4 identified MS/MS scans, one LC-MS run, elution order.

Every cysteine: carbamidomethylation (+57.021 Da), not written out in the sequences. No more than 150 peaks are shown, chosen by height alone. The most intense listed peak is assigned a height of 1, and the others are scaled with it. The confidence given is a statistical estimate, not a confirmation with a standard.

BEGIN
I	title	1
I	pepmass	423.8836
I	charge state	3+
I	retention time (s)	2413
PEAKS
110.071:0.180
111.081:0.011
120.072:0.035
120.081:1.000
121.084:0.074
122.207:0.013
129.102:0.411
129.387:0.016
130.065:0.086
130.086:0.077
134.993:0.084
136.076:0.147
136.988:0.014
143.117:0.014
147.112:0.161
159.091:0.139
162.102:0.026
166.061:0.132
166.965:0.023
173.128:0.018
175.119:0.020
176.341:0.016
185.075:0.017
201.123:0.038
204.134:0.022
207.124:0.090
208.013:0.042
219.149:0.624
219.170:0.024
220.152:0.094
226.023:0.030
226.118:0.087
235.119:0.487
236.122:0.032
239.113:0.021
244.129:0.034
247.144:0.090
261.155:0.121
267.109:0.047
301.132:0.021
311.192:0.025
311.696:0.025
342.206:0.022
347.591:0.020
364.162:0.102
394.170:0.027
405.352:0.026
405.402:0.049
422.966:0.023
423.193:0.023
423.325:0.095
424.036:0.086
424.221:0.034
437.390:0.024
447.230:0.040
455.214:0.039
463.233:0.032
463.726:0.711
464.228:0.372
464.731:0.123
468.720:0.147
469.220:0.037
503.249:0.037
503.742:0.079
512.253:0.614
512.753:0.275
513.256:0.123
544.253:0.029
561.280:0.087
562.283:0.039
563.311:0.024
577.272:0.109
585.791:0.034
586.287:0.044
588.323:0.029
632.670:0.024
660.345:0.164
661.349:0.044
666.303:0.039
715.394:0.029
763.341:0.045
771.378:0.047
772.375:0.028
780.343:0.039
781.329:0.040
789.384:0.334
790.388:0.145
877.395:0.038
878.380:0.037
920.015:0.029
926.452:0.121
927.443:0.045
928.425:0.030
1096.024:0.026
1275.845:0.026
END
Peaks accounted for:
- 147.112: y(1)
- 261.155: y(2)
- 447.230: y(3)
- 561.280: y(4)
- 660.345: y(5)
- 789.384: y(6)
- 926.452: y(7)
- 463.726: y(7) 2+
- 512.253: y(8) 2+
- 585.791: y(9) 2+
- 247.144: b(2)
- 129.102: y(1)-H2O
- 130.086: y(1)-NH3
- 244.129: y(2)-NH3
- 544.253: y(4)-NH3
- 771.378: y(6)-H2O
- 455.214: y(7)-NH3 2+
- 503.249: y(8)-H2O 2+
- 503.742: y(8)-NH3 2+
- 577.272: y(9)-NH3 2+
- 219.149: a(2)
- 207.124: PH-CO internal
- 235.119: PH internal
- 239.113: HE-CO internal
- 267.109: HE internal
- 301.132: NW internal
- 364.162: PHE internal
- 463.233: PHEV internal
- 110.071: Imm-H
- 120.081: Imm-F
- 159.091: Imm-W
- 121.084: Imm-F isotope
- 220.152: a(2) isotope
- 236.122: PH internal isotope
- 464.228: y(7) 2+ isotope
- 464.731: y(7) 2+ 2nd isotope
- 512.753: y(8) 2+ isotope
- 513.256: y(8) 2+ 2nd isotope
- 562.283: y(4) isotope
- 661.349: y(5) isotope
- 772.375: y(6)-H2O isotope
- 790.388: y(6) isotope
Best candidate: VFPHEVNWNK
Conf.: 0.99
Runners-up: none found
Molecular formula: C60H84N16O15 | Calculated mass: 1268.6302 Da | Cleavages seen: 9 of 9 | Observed mass: 1268.629 Da

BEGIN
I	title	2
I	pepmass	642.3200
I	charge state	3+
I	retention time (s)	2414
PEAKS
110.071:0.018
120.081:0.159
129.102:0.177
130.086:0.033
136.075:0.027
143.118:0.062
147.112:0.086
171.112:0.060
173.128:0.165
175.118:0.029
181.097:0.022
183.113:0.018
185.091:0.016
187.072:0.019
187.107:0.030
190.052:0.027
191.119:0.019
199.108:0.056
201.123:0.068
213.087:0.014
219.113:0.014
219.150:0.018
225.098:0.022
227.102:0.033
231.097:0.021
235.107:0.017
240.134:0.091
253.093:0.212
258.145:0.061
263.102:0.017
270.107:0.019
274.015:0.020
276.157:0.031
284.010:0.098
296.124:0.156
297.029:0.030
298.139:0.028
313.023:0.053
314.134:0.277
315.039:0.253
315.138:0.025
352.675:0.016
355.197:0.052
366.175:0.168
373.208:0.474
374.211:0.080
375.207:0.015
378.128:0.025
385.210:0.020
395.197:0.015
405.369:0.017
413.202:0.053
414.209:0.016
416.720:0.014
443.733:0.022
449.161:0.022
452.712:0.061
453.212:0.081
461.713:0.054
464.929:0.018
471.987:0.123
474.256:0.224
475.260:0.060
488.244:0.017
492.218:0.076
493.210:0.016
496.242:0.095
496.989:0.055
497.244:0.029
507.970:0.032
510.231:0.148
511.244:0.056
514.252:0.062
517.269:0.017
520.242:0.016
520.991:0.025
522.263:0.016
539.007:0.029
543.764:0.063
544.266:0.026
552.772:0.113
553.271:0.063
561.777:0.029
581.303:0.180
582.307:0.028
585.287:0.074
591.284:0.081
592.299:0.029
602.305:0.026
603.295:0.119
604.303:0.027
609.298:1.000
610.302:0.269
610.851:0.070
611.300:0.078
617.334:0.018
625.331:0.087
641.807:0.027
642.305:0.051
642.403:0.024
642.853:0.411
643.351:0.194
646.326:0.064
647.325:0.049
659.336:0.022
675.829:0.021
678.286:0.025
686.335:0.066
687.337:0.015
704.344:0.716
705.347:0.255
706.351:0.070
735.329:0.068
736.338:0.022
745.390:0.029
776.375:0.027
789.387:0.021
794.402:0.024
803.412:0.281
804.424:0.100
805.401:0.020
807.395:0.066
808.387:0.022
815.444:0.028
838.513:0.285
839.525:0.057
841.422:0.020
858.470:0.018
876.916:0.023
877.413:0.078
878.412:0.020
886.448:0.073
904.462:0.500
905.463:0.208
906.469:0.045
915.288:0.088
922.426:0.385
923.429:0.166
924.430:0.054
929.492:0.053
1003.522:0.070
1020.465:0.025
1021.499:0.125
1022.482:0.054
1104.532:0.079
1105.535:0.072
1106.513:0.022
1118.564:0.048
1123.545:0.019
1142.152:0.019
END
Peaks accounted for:
- 147.112: y(1)
- 276.157: y(2)
- 373.208: y(3)
- 187.107: y(3) 2+
- 474.256: y(4)
- 603.295: y(5)
- 704.344: y(6)
- 352.675: y(6) 2+
- 803.412: y(7)
- 904.462: y(8)
- 1003.522: y(9)
- 1118.564: y(10)
- 253.093: b(2)
- 366.175: b(3)
- 453.212: b(4)
- 510.231: b(5)
- 609.298: b(6)
- 807.395: b(8)
- 922.426: b(9)
- 461.713: b(9) 2+
- 1021.499: b(10)
- 511.244: b(10) 2+
- 561.777: b(11) 2+
- 129.102: y(1)-H2O
- 130.086: y(1)-NH3
- 258.145: y(2)-H2O
- 355.197: y(3)-H2O
- 585.287: y(5)-H2O
- 686.335: y(6)-H2O
- 886.448: y(8)-H2O
- 443.733: y(8)-H2O 2+
- 492.218: b(5)-H2O
- 591.284: b(6)-H2O
- 789.387: b(8)-H2O
- 395.197: b(8)-H2O 2+
- 452.712: b(9)-H2O 2+
- 1104.532: b(11)-H2O
- 552.772: b(11)-H2O 2+
- 602.305: b(12)-H2O 2+
- 225.098: a(2)
- 581.303: a(6)
- 171.112: PT-CO internal
- 173.128: LS-CO internal
- 181.097: PT-H2O internal
- 183.113: LS-H2O internal
- 199.108: PT internal
- 201.123: LS internal
- 213.087: TE-H2O internal
- 227.102: PE internal
- 231.097: TE internal
- 296.124: PTD-H2O internal
- 314.134: PTD internal
- 413.202: VPTD internal
- 514.252: PTDVT internal
- 110.071: Imm-H
- 315.138: PTD internal isotope
- 374.211: y(3) isotope
- 414.209: VPTD internal isotope
- 475.260: y(4) isotope
- 553.271: b(11)-H2O 2+ isotope
- 582.307: a(6) isotope
- 604.303: y(5) isotope
- 610.302: b(6) isotope
- 611.300: b(6) 2nd isotope
- 687.337: y(6)-H2O isotope
- 705.347: y(6) isotope
- 706.351: y(6) 2nd isotope
- 905.463: y(8) isotope
- 906.469: y(8) 2nd isotope
- 923.429: b(9) isotope
- 924.430: b(9) 2nd isotope
- 1105.535: b(11)-H2O isotope
Best candidate: DHLSGVPTDVTVTETPEK
Conf.: 0.99
Runners-up: none found
Molecular formula: C82H133N21O32 | Calculated mass: 1923.9426 Da | Cleavages seen: 15 of 17 | Observed mass: 1923.938 Da

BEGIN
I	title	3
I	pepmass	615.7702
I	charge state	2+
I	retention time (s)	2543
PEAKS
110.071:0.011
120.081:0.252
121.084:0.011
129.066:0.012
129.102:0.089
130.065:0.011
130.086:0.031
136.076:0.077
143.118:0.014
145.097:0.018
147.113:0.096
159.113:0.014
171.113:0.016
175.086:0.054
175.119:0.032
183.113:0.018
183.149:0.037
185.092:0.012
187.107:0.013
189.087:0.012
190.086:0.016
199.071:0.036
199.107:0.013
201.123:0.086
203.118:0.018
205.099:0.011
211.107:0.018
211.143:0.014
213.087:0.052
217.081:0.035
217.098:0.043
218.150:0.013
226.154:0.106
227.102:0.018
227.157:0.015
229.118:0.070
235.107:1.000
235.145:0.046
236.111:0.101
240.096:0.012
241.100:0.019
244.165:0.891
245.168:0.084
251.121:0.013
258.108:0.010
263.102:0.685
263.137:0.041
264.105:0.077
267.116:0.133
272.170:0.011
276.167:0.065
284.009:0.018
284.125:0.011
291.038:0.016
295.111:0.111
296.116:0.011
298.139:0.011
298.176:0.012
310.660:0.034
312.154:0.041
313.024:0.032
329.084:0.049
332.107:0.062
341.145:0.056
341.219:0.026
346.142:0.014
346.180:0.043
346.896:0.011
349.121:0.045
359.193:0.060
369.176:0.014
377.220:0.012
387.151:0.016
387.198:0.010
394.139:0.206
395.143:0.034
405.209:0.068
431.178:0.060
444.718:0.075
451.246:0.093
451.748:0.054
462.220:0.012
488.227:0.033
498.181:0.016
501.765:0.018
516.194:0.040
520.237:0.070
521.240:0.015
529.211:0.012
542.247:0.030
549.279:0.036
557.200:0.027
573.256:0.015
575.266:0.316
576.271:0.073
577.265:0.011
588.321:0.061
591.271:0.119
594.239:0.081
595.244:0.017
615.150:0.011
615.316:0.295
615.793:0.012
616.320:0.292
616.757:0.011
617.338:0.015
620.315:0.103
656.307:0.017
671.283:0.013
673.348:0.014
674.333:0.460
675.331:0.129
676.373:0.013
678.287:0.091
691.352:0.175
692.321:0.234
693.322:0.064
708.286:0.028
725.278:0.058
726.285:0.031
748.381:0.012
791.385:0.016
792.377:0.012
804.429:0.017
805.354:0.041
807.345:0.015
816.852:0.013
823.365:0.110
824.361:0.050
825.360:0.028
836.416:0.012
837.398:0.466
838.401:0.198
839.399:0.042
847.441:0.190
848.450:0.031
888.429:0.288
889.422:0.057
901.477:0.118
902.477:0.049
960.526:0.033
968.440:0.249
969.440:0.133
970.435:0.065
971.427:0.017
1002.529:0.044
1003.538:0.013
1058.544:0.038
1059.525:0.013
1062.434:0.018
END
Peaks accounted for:
- 147.113: y(1)
- 244.165: y(2)
- 359.193: y(3)
- 575.266: y(5)
- 674.333: y(6)
- 837.398: y(7)
- 968.440: y(8)
- 263.102: b(2)
- 394.139: b(3)
- 557.200: b(4)
- 129.102: y(1)-H2O
- 130.086: y(1)-NH3
- 226.154: y(2)-H2O
- 235.107: a(2)
- 529.211: a(4)
- 159.113: VS-CO internal
- 185.092: DP-CO internal
- 187.107: VS internal
- 189.087: SQ[Deamidated]-CO internal
- 199.071: SQ[Deamidated]-H2O internal
- 213.087: DP internal
- 217.081: SQ[Deamidated] internal
- 235.145: YV-CO internal
- 263.137: YV internal
- 267.116: MY-CO internal
- 295.111: MY internal
- 332.107: SQ[Deamidated]D internal
- 431.178: VSQ[Deamidated]D internal
- 120.081: Imm-F
- 136.076: Imm-Y
- 121.084: Imm-F isotope
- 227.157: y(2)-H2O isotope
- 236.111: a(2) isotope
- 245.168: y(2) isotope
- 264.105: b(2) isotope
- 296.116: MY internal isotope
- 395.143: b(3) isotope
- 576.271: y(5) isotope
- 675.331: y(6) isotope
- 838.401: y(7) isotope
- 839.399: y(7) 2nd isotope
- 969.440: y(8) isotope
- 970.435: y(8) 2nd isotope
Best candidate: DFMYVSQ[Deamidated]DPK
Conf.: 0.99
Runners-up: none found
Molecular formula: C55H79N11O19S | Calculated mass: 1229.5274 Da | Cleavages seen: 7 of 9 | Observed mass: 1229.526 Da

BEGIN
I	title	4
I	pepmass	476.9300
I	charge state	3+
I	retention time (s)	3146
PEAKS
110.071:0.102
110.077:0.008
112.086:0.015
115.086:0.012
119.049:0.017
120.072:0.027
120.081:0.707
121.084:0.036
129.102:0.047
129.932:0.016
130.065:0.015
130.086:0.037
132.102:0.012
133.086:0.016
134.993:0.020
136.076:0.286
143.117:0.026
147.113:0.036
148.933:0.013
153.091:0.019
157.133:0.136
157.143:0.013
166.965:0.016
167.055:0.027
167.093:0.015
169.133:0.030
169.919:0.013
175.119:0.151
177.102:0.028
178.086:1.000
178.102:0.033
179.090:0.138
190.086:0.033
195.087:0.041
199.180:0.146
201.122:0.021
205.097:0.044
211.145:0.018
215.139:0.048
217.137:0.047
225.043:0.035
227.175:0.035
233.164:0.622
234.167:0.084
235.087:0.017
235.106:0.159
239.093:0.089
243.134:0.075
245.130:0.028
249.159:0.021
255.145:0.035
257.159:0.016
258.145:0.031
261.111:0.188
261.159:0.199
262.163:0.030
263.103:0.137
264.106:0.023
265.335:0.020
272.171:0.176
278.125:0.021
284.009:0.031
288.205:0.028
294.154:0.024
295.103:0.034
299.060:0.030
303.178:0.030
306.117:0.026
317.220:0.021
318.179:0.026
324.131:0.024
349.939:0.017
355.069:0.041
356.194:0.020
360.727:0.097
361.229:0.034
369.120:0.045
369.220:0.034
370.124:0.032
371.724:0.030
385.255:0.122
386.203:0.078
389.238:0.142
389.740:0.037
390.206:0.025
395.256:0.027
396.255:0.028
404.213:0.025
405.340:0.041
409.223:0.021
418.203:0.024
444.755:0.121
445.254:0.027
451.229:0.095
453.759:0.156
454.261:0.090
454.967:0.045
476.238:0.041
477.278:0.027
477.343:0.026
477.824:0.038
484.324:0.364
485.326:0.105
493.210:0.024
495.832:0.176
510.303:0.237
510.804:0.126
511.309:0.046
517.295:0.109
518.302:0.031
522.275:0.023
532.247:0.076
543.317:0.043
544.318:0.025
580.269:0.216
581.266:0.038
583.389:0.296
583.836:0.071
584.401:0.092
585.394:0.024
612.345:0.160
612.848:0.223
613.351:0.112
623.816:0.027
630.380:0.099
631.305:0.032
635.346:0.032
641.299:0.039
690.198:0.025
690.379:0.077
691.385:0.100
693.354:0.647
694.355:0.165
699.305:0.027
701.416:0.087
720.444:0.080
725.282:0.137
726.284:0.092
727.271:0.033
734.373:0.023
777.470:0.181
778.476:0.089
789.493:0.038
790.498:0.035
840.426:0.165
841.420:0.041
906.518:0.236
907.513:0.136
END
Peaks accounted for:
- 175.119: y(1)
- 272.171: y(2)
- 385.255: y(3)
- 484.324: y(4)
- 583.389: y(5)
- 720.444: y(6)
- 360.727: y(6) 2+
- 777.470: y(7)
- 389.238: y(7) 2+
- 906.518: y(8)
- 453.759: y(8) 2+
- 510.303: y(9) 2+
- 583.836: y(10) 2+
- 612.345: y(11) 2+
- 263.103: b(2)
- 255.145: y(2)-NH3
- 444.755: y(8)-H2O 2+
- 178.086: a(1)
- 235.106: a(2)
- 167.093: GH-CO internal
- 177.102: GF-CO internal
- 195.087: GH internal
- 205.097: GF internal
- 211.145: IP internal
- 215.139: IE-CO internal
- 233.164: FI-CO internal
- 243.134: IE internal
- 261.159: FI internal
- 294.154: GHV internal
- 306.117: EGH-H2O internal
- 318.179: GFI internal
- 324.131: EGH internal
- 110.071: Imm-H
- 112.086: Imm-R-NH3
- 120.081: Imm-F
- 136.076: Imm-Y
- 121.084: Imm-F isotope
- 179.090: a(1) isotope
- 234.167: FI-CO internal isotope
- 262.163: FI internal isotope
- 264.106: b(2) isotope
- 361.229: y(6) 2+ isotope
- 389.740: y(7) 2+ isotope
- 445.254: y(8)-H2O 2+ isotope
- 454.261: y(8) 2+ isotope
- 485.326: y(4) isotope
- 510.804: y(9) 2+ isotope
- 511.309: y(9) 2+ 2nd isotope
- 612.848: y(11) 2+ isotope
- 613.351: y(11) 2+ 2nd isotope
- 778.476: y(7) isotope
- 907.513: y(8) isotope
Best candidate: [Acetyl]-YGFIEGHVVIPR
Conf.: 0.90
Runners-up: none found
Molecular formula: C68H101N17O17 | Calculated mass: 1427.7561 Da | Cleavages seen: 11 of 11 | Observed mass: 1427.768 Da

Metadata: This one is from Homo sapiens. Enzyme: trypsin. Precursors were fragmented using HCD.